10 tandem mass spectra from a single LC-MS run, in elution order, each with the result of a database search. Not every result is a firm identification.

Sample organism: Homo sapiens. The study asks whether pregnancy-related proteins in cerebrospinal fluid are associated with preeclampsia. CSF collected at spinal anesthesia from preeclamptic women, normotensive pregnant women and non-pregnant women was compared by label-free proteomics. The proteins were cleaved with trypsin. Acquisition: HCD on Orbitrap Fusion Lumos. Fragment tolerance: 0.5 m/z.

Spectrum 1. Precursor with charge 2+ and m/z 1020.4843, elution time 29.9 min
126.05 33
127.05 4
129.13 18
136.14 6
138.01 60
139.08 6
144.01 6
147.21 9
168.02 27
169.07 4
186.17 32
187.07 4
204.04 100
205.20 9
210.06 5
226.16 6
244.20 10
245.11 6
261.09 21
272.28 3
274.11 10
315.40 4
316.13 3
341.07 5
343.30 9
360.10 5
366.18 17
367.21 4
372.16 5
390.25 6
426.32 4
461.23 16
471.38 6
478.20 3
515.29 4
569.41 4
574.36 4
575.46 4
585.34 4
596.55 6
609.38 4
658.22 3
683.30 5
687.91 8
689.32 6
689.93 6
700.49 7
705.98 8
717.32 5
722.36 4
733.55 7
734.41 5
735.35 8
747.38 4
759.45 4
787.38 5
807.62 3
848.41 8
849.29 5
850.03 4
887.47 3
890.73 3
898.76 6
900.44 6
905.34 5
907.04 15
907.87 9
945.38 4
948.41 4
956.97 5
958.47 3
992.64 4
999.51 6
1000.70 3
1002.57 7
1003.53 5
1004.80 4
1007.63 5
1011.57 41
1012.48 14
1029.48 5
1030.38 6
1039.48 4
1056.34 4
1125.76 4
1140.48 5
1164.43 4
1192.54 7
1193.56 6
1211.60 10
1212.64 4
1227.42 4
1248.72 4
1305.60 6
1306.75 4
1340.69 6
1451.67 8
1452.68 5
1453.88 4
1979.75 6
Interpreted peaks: no assignments
Possible sequences: unassigned
Neutral mass: 2038.954 Da

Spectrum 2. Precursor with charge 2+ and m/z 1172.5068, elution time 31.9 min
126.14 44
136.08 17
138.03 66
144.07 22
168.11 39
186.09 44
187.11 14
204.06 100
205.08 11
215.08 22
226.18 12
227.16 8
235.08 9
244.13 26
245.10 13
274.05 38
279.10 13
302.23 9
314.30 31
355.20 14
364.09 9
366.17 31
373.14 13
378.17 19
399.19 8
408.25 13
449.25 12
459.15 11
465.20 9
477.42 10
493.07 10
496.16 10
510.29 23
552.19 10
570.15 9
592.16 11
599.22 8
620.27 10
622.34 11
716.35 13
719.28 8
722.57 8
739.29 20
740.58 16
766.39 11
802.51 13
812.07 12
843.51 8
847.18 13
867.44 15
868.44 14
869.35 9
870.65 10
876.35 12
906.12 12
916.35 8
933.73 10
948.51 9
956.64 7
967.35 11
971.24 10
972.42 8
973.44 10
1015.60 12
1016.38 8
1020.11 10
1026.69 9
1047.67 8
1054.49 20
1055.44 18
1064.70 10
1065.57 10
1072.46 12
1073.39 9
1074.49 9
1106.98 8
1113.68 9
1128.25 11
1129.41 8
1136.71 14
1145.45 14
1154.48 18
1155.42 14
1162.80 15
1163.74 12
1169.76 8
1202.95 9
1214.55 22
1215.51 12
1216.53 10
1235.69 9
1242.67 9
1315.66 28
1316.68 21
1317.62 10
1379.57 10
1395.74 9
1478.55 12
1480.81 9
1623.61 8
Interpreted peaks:
| m/z | ion |
|---|---|
| 244.13 | y2 +PK |
| 373.14 | y3 +E |
| 510.29 | y4 +H |
| 739.29 | y6 +TQ |
| 868.44 | y7 +Q[Deamidated] |
| 967.35 | y8 +V |
| 1054.49 | y9 +S |
| 1214.55 | y10 +C[Carbamidomethyl] |
| 1315.66 | y11 +T |
| 1478.55 | y12 +Y |
| 812.07 | y14^2+ +GS |
| 876.35 | y15^2+ +E |
| 1015.60 | y17^2+ +YD |
| 215.08 | b2 +VD |
| 314.30 | b3 +V |
| 592.16 | b5 +YD |
| 226.18 | y2-H2O |
| 355.20 | y3-H2O |
| 620.27 | y5-H2O |
| 459.15 | b4-H2O |
| 449.25 | a4 |
| 136.08 | imm Y |
| 869.35 | y7 13C |
| 1215.51 | y10 13C |
| 1316.68 | y11 13C |
Possible sequences:
- VDVYDEGSYTC[Carbamidomethyl]SVQ[Deamidated]TQHEPK at M+1 (likely)
- VDVYDEGSYTC[Carbamidomethyl]SVQTQ[Deamidated]HEPK at M+1 (unlikely)
Neutral mass: 2342.999 Da (M+1 peak)

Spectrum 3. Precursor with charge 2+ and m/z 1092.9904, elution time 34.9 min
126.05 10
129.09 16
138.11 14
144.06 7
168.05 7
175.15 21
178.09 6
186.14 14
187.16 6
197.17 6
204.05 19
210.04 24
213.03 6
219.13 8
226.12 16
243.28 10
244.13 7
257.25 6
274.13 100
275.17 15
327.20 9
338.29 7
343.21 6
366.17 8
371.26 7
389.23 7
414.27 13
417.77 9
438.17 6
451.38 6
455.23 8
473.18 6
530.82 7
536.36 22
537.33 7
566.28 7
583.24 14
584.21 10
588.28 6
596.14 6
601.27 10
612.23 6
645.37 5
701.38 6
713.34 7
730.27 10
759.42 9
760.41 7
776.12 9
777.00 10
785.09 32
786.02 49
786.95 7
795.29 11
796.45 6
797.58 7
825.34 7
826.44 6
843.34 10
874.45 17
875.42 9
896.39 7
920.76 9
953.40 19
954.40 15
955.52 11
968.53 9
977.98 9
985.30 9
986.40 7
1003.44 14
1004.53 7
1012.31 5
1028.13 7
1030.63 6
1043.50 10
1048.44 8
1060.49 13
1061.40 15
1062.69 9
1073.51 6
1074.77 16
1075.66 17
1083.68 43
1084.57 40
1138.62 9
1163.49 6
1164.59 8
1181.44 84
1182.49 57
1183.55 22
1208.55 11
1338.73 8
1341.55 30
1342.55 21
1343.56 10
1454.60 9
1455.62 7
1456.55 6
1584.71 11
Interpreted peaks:
| m/z | ion |
|---|---|
| 175.15 | y1 +R |
| 274.13 | y2 +V |
| 389.23 | y3 +D |
| 536.36 | y4 +F |
| 795.29 | y7 +GSD |
| 896.39 | y8 +T |
| 953.40 | y9 +G |
| 1181.44 | y11 +PM |
| 1341.55 | y12 +C[Carbamidomethyl] |
| 1454.60 | y13 +L |
| 1028.13 | y18^2+ |
| 473.18 | b4 |
| 601.27 | b5 +Q |
| 730.27 | b6 +E |
| 843.34 | b7 +L |
| 1003.44 | b8 +C[Carbamidomethyl] |
| 257.25 | y2-NH3 |
| 371.26 | y3-H2O |
| 1163.49 | y11-H2O |
| 968.53 | y17-H2O^2+ |
| 213.03 | b2-H2O |
| 327.20 | b3-H2O |
| 455.23 | b4-H2O |
| 583.24 | b5-H2O |
| 713.34 | b6-NH3 |
| 825.34 | b7-H2O |
| 1083.68 | precursor-H2O^2+ |
| 537.33 | y4 13C |
| 796.45 | y7 13C |
| 1004.53 | b8 13C |
| 1182.49 | y11 13C |
| 1342.55 | y12 13C |
| 1455.62 | y13 13C |
Possible sequences:
- ETNKQELC[Carbamidomethyl]PMGTGSDFDVR at M+1 (confident)
Neutral mass: 2183.966 Da (M+1 peak)

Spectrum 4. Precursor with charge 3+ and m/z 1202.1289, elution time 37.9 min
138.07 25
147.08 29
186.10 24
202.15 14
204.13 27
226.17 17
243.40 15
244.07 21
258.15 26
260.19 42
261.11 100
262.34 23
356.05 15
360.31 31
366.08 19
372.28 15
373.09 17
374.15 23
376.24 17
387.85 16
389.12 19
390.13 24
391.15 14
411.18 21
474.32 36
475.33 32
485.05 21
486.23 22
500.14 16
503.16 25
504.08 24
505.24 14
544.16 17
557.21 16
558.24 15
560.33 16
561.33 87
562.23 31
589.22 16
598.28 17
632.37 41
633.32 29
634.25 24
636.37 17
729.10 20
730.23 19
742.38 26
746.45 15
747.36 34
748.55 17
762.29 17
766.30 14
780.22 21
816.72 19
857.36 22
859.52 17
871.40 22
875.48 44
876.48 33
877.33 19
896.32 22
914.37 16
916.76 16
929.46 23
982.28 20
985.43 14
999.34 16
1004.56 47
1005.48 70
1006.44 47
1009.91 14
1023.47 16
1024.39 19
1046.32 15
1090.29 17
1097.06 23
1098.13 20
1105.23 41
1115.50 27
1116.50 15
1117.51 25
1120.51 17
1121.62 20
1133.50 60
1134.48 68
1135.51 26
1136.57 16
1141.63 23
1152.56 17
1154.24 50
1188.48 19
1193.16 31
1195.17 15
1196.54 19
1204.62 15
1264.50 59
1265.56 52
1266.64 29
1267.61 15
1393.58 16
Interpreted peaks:
| m/z | ion |
|---|---|
| 147.08 | y1 +K |
| 261.11 | y2 +N |
| 360.31 | y3 +V |
| 474.32 | y4 +N |
| 561.33 | y5 +S |
| 632.37 | y6 +A |
| 746.45 | y7 +N |
| 875.48 | y8 +E |
| 1004.56 | y9 +E |
| 1133.50 | y10 +E |
| 1264.50 | y11 +M |
| 1393.58 | y12 +E |
| 1141.63 | y20^2+ |
| 260.19 | b2 +MQ |
| 389.12 | b3 +E |
| 1023.47 | b8 |
| 1115.50 | y10-H2O |
| 486.23 | b4-H2O |
| 762.29 | b6-H2O |
| 562.23 | y5 13C |
| 1265.56 | y11 13C |
Possible sequences:
- MQEDEFDQGN[Deamidated]QEQ[Deamidated]EDNSNAEMEEENASNVNK (unlikely)
- MQEDEFDQ[Deamidated]GNQEQ[Deamidated]EDNSNAEMEEENASNVNK (unlikely)
- MQEDEFDQGN[Deamidated]QEQEDN[Deamidated]SNAEMEEENASNVNK (unlikely)
- MQEDEFDQ[Deamidated]GNQEQEDN[Deamidated]SNAEMEEENASNVNK (unlikely)
The doubt is over which residue is modified.
Neutral mass: 3603.365 Da

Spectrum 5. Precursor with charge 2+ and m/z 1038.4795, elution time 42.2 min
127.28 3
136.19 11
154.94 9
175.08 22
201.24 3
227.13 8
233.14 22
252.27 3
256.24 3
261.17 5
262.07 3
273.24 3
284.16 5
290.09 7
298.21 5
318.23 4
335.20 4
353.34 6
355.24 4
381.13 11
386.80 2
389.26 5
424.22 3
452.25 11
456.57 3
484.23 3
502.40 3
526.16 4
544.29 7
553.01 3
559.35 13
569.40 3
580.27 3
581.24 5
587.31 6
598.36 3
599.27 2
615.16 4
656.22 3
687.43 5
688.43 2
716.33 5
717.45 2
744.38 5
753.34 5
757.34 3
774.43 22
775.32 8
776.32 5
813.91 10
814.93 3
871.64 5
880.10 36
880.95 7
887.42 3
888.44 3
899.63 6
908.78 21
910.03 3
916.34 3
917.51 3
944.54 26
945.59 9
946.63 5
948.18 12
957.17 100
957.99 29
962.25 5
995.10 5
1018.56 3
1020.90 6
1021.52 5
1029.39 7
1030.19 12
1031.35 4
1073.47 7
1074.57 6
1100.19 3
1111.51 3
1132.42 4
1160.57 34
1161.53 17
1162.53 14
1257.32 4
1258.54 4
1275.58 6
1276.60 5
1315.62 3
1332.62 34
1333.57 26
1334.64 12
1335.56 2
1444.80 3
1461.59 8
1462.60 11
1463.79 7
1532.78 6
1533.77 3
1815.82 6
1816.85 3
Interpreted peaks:
| m/z | ion |
|---|---|
| 175.08 | y1 +R |
| 389.26 | y3 +VD |
| 502.40 | y4 +L |
| 559.35 | y5 +G |
| 687.43 | y6 +Q |
| 774.43 | y7 +S |
| 887.42 | y8 +L |
| 944.54 | y9 +G |
| 1073.47 | y10 +E |
| 1160.57 | y11 +S |
| 1275.58 | y12 +D |
| 1332.62 | y13 +G |
| 1461.59 | y14 +E |
| 1532.78 | y15 +A |
| 880.10 | y17^2+ +PQ[Deamidated] |
| 1815.82 | y18 +G |
| 908.78 | y18^2+ |
| 957.17 | y19^2+ +P |
| 261.17 | b2 +YP |
| 318.23 | b3 +G |
| 544.29 | b5 +PQ[Deamidated] |
| 615.16 | b6 +A |
| 744.38 | b7 +E |
| 916.34 | b9 +GD |
| 1132.42 | b11 +SE |
| 484.23 | y4-H2O |
| 757.34 | y7-NH3 |
| 1258.54 | y12-NH3 |
| 1315.62 | y13-NH3 |
| 948.18 | y19-H2O^2+ |
| 526.16 | b5-H2O |
| 598.36 | b6-NH3 |
| 233.14 | a2 |
| 587.31 | a6 |
| 716.33 | a7 |
| 688.43 | y6 13C |
| 775.32 | y7 13C |
| 945.59 | y9 13C |
| 1161.53 | y11 13C |
| 1276.60 | y12 13C |
| 1333.57 | y13 13C |
| 1533.77 | y15 13C |
| 1816.85 | y18 13C |
Possible sequences:
- YPGPQ[Deamidated]AEGDSEGLSQGLVDR (probable)
Error: +0.1 ppm
Neutral mass: 2074.944 Da

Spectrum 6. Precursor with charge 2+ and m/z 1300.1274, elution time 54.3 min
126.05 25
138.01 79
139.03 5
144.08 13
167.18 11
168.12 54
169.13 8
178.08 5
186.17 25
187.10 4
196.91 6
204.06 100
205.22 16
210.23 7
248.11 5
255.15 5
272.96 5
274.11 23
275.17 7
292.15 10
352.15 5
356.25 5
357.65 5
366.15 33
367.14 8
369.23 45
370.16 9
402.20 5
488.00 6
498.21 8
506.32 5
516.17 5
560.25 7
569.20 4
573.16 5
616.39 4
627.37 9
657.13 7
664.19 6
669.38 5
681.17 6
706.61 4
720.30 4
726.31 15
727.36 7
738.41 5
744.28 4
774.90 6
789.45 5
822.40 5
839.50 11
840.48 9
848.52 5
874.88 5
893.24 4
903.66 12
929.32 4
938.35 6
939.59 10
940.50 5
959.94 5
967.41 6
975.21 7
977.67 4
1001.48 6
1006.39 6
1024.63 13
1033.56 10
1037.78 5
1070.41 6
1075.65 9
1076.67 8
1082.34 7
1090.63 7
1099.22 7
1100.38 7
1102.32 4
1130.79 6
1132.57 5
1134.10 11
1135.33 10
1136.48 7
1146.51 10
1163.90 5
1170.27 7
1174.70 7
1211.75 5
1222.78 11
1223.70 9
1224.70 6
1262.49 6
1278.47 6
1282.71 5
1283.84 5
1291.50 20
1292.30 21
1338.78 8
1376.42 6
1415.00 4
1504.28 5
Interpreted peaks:
| m/z | ion |
|---|---|
| 369.23 | y3 +PPR |
| 498.21 | y4 +E |
| 627.37 | y5 +E |
| 726.31 | y6 +V |
| 839.50 | y7 +I |
| 1075.65 | y9 +HV |
| 1222.78 | y10 +F |
| 681.17 | b6 |
| 255.15 | y2-NH3 |
| 352.15 | y3-NH3 |
| 402.20 | b4-H2O |
| 516.17 | b5-H2O |
| 664.19 | b6-NH3 |
| 1006.39 | b10-NH3 |
| 506.32 | a5 |
| 1291.50 | precursor-NH3^2+ |
| 370.16 | y3 13C |
| 727.36 | y6 13C |
| 1223.70 | y10 13C |
Possible sequences:
- C[Carbamidomethyl]TASNFLGTATHDFHVIVEEPPR at M+1 (confident)
Neutral mass: 2598.240 Da (M+1 peak)

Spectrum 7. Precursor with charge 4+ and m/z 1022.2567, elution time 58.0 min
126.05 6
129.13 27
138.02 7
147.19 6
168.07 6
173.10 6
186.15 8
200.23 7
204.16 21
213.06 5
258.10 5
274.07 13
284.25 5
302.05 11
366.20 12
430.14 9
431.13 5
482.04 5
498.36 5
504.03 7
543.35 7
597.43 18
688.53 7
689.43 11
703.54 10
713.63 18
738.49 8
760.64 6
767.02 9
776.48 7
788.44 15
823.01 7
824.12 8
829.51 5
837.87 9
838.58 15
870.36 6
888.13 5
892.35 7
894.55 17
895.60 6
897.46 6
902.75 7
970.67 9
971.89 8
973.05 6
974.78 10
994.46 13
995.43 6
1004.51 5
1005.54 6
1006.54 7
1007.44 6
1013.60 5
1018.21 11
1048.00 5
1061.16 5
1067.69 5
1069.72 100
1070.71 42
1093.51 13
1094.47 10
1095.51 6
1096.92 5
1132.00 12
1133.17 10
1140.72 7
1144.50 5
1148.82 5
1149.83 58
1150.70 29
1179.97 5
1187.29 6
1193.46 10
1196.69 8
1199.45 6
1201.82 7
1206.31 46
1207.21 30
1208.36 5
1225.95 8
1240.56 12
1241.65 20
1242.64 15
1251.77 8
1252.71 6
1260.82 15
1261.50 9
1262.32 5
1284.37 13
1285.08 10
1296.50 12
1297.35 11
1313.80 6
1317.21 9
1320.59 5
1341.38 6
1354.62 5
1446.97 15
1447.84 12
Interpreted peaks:
| m/z | ion |
|---|---|
| 970.67 | y16^2+ |
| 1069.72 | y18^2+ +PT |
| 713.63 | y18^3+ |
| 1149.83 | y19^2+ +C[Carbamidomethyl] |
| 767.02 | y19^3+ |
| 1206.31 | y20^2+ +L |
| 1284.37 | y22^2+ +GV |
| 1446.97 | y25^2+ +PDL |
| 200.23 | b2 +KA |
| 870.36 | b9 |
| 1193.46 | b12 +HAD |
| 703.54 | b14^2+ +PD |
| 894.55 | b18^2+ |
| 974.78 | b19^2+ +C[Carbamidomethyl] |
| 597.43 | b7 or b12^2+ |
| 788.44 | b16^2+ or b23^3+ |
| 837.87 | b17^2+ or y21^3+ |
| 1093.51 | b22-NH3^2+ or b22-H2O^2+ |
Possible sequences:
- KAPDAGGC[Carbamidomethyl]LHADPDLGVLC[Carbamidomethyl]PTGC[Carbamidomethyl]QLQEALLQQ[Deamidated]ERPIR at M+1 (possible)
- KAPDAGGC[Carbamidomethyl]LHADPDLGVLC[Carbamidomethyl]PTGC[Carbamidomethyl]QLQEALLQ[Deamidated]QERPIR at M+1 (possible)
Neutral mass: 4084.998 Da (M+1 peak)

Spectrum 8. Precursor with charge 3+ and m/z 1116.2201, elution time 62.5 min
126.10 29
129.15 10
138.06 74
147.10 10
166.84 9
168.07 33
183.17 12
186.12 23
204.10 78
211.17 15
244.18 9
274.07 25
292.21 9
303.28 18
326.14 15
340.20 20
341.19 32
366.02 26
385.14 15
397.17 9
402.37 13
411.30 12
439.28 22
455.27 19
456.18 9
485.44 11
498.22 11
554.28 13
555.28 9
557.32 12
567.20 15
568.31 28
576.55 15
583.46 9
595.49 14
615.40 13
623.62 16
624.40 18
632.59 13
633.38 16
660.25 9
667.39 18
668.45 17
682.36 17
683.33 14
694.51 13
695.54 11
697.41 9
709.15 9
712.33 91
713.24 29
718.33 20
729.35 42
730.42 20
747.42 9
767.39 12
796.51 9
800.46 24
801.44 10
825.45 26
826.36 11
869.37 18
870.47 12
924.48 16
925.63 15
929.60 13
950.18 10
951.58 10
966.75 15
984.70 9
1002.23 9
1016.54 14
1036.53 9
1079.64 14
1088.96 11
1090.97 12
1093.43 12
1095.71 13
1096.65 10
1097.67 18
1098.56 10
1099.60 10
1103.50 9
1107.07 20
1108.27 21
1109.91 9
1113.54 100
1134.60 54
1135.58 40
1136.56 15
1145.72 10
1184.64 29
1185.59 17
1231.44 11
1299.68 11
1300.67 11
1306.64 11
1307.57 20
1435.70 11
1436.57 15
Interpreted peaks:
| m/z | ion |
|---|---|
| 147.10 | y1 +K |
| 303.28 | y3 +GV |
| 402.37 | y4 +V |
| 729.35 | y7 +PTE |
| 800.46 | y8 +A |
| 929.60 | y9 +E |
| 1016.54 | y10 +S |
| 1113.54 | y11 +P |
| 1184.64 | y12 +A |
| 1299.68 | y13 +D |
| 747.42 | b7 |
| 682.36 | b13^2+ |
| 767.39 | b15^2+ +AV |
| 924.48 | b18^2+ +INS |
| 712.33 | y7-NH3 |
| 1134.60 | b11-NH3 |
| 557.32 | b5-H2O or y11^2+ |
| 1300.67 | y26^2+ or b26-H2O^2+ |
| 713.24 | y7-NH3 13C |
| 730.42 | y7 13C |
| 801.44 | y8 13C |
| 1135.58 | b11-NH3 13C |
| 1185.59 | y12 13C |
Possible sequences:
- AFNNKGDGPYSLVAVINSAQ[Deamidated]DAPSEAPTEVGVK (possible)
- AFNNKGDGPYSLVAVIN[Deamidated]SAQDAPSEAPTEVGVK (unlikely)
- AFNN[Deamidated]KGDGPYSLVAVINSAQDAPSEAPTEVGVK (unlikely)
- AFN[Deamidated]NKGDGPYSLVAVINSAQDAPSEAPTEVGVK (unlikely)
The doubt is over which residue is modified.
Neutral mass: 3345.638 Da

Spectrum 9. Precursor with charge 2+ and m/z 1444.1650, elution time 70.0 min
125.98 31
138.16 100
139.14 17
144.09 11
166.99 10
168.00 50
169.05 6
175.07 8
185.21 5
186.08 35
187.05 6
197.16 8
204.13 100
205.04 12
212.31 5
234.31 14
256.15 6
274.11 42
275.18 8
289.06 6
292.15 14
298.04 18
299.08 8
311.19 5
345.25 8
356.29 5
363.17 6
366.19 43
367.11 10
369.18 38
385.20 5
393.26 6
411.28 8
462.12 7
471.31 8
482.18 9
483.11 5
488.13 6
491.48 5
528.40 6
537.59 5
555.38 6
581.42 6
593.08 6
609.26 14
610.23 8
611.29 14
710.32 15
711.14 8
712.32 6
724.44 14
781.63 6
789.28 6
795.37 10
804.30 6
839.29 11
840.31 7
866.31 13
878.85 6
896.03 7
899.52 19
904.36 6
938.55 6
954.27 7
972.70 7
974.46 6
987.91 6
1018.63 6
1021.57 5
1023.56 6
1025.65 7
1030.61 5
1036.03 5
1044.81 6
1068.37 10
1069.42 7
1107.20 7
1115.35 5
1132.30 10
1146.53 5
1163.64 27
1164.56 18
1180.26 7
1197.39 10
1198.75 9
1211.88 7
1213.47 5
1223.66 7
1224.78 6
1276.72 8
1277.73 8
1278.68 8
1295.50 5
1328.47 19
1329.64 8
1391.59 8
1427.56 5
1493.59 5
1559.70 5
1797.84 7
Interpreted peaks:
| m/z | ion |
|---|---|
| 363.17 | y3 +ESK |
| 462.12 | y4 +V |
| 609.26 | y5 +F |
| 724.44 | y6 +D |
| 795.37 | y7 +A |
| 866.31 | y8 +A |
| 1163.64 | y11 +PSL |
| 1276.72 | y12 +L |
| 1391.59 | y13 +D |
| 1559.70 | y15 +PA |
| 298.04 | b2 +HC[Carbamidomethyl] |
| 411.28 | b3 +I |
| 482.18 | b4 +A |
| 611.29 | b5 +E |
| 710.32 | b6 +V |
| 839.29 | b7 +E |
| 1068.37 | b9 +ND |
| 1197.39 | b10 +E |
| 1328.47 | b11 +M |
| 1146.53 | y11-NH3 |
| 393.26 | b3-H2O |
| 711.14 | b6 13C |
| 840.31 | b7 13C |
| 1069.42 | b9 13C |
| 1164.56 | y11 13C |
| 1277.73 | y12 13C |
| 1329.64 | b11 13C |
Possible sequences:
- HC[Carbamidomethyl]IAEVENDEMPADLPSLAADFVESK (confident)
Error: +3.6 ppm
Neutral mass: 2886.315 Da
Cleavage: one end was not made by the enzyme

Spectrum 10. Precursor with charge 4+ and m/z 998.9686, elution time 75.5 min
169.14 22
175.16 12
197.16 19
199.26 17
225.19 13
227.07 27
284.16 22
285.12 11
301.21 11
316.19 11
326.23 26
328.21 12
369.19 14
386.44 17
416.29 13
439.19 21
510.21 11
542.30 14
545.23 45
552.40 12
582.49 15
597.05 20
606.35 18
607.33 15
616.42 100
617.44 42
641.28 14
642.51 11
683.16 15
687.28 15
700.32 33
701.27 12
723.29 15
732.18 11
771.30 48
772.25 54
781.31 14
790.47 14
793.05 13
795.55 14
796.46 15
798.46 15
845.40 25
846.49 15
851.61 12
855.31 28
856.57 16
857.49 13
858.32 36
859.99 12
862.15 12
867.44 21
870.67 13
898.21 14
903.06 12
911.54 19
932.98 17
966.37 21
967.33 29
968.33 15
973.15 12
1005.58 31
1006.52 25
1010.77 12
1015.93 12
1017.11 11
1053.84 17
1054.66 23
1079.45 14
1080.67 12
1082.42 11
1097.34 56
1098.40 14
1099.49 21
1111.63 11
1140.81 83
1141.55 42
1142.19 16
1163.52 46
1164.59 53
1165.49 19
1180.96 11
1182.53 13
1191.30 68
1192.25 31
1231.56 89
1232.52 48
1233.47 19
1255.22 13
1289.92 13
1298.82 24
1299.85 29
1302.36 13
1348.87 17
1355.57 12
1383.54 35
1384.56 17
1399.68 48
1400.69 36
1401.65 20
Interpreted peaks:
| m/z | ion |
|---|---|
| 175.16 | y1 +R |
| 545.23 | y5 |
| 771.30 | y7 +PE |
| 858.32 | y8 +S |
| 1005.58 | y9 +F |
| 1231.56 | y11 +PE |
| 616.42 | y11^2+ |
| 1399.68 | y13 +PA |
| 700.32 | y13^2+ |
| 973.15 | y18^2+ |
| 723.29 | b6 |
| 966.37 | b8 +GW |
| 1383.54 | b13 |
| 790.47 | b15^2+ +PV |
| 911.54 | b17^2+ +EL |
| 1082.42 | a10 |
| 1355.57 | a13 |
| 1006.52 | y9 13C |
| 1232.52 | y11 13C |
| 1384.56 | b13 13C |
| 1400.69 | y13 13C |
Possible sequences:
- LHDN[Deamidated]QNGWSGDSAPVELILSDETLPAPEFSPEPESGR at M+1 (likely)
- LHDNQ[Deamidated]NGWSGDSAPVELILSDETLPAPEFSPEPESGR at M+1 (unlikely)
Neutral mass: 3991.845 Da (M+1 peak)